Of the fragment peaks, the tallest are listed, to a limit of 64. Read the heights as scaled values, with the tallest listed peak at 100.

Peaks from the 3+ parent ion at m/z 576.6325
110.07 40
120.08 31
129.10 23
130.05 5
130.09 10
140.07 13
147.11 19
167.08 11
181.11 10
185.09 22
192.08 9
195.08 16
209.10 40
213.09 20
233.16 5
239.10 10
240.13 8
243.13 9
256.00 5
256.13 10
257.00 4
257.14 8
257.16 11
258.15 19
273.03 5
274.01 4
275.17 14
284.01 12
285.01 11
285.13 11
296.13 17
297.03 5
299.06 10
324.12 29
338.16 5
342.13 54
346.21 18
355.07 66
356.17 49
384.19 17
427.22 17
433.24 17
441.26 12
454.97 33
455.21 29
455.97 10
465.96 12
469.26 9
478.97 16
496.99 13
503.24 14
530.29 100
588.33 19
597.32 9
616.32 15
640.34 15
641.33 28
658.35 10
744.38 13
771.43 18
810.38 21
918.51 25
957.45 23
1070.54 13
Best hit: (pyro)-QTELFAHFIQPSAQK [high]
Modified residues: cyclisation to pyroglutamate on the N-terminus
Explained intensity: 70%
Observed mass: 1726.876 Da
Order not shown by the fragments: Q1-T2, F5-H7
Ion assignments: y(5) 530.29 | b(3) 342.13 | internal-FAH 356.17 | internal-AH 209.10 | immonium H 110.07 | immonium F 120.08 | b(4) 455.21 | b(3)-H2O 324.12 | y(6)-NH3 641.33 | y(8) 918.51 | b(8) 957.45 | y(1)-H2O 129.10 | a(2) 185.09 | b(7) 810.38 | b(2) 213.09 | y(2)-NH3 258.15 | y(1) 147.11 | y(3) 346.21 | y(7) 771.43 | a(4) 427.22 | internal-QPSA 384.19 | y(4) 433.24 | b(2)-H2O 195.08 | y(6)-H2O 640.34 | internal-FAHF 503.24 | y(2) 275.17 | b(9) 1070.54 | internal-HF 285.13 | y(2)-H2O 257.16 | internal-PSA 256.13 | y(6) 658.35 | internal-AH-CO 181.11 | y(1)-NH3 130.09 | internal-EL 243.13 | internal-LFAH 469.26 | y(5)-NH3^2 257.14

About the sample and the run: Sample origin: Homo sapiens. Experimental condition: strain: HEK293T; material: cells; method: Q Exactive, data-dependent MS/MS. Protein cleavage by trypsin. Fragmentation was carried out by HCD.